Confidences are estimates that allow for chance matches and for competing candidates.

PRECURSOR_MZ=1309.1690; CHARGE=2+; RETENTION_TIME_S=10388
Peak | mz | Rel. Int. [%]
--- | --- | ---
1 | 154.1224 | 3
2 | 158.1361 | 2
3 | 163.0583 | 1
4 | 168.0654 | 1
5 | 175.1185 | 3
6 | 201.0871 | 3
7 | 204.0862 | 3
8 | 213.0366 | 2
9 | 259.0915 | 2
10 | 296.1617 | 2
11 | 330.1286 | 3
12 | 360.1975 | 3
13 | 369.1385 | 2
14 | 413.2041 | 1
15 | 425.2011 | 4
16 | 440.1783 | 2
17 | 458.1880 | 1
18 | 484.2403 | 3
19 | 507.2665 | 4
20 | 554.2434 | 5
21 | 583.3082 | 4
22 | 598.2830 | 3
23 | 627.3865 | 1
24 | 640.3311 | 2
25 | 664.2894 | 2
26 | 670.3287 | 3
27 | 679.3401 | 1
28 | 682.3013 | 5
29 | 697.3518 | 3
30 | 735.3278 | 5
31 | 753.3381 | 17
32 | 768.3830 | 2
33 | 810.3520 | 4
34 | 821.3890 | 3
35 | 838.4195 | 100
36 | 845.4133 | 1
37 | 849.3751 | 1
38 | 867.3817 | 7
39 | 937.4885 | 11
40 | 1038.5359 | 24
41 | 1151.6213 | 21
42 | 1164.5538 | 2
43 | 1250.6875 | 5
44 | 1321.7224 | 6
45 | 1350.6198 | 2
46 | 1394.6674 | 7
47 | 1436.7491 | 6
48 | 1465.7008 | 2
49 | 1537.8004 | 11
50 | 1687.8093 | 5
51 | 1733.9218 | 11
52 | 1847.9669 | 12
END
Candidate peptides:
1. QIAEEQAGGPVTDAVITVPAYFGQR (99%)
Mods: none | Formula: C116H181N31O38 | Theoretical neutral mass: 2616.3184 Da | Error: +1.9 ppm | Matched intensity: 83% | Bonds covered: 14 of 24 | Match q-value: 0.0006 | From protein: Uncharacterized protein (CHLRE_10g439900v5, A0A2K3DAF7) | Residues: 148-172 | Measured neutral mass: 2616.323 Da | Stretches of unproven order: Q1-A7, P10-V11, P19-A20, G23-Q24
Peak identities: 175.1185 [y1], 360.1975 [y3], 507.2665 [y4], 670.3287 [y5], 838.4195 [y7], 937.4885 [y8], 1038.5359 [y9], 1151.6213 [y10], 1250.6875 [y11], 1321.7224 [y12], 1436.7491 [y13], 1537.8004 [y14], 1733.9218 [y16], 1847.9669 [y18], 821.3890 [y7-NH3], 296.1617 [b3-NH3], 425.2011 [b4-NH3], 554.2434 [b5-NH3], 682.3013 [b6-NH3], 753.3381 [b7-NH3], 867.3817 [b9-NH3], 1164.5538 [b12-NH3], 1350.6198 [b14-NH3], 201.0871 [int. AE], 259.0915 [int. EE], 330.1286 [int. AEE], 413.2041 [int. PVTD], 458.1880 [int. AEEQ], 484.2403 [int. PVTDA], 583.3082 [int. PVTDAV]

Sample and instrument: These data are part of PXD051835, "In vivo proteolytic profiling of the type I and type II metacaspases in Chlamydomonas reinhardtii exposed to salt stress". The sample originates from Chlamydomonas reinhardtii. Proteins were proteolysed with trypsin. Spectra from Q Exactive HF.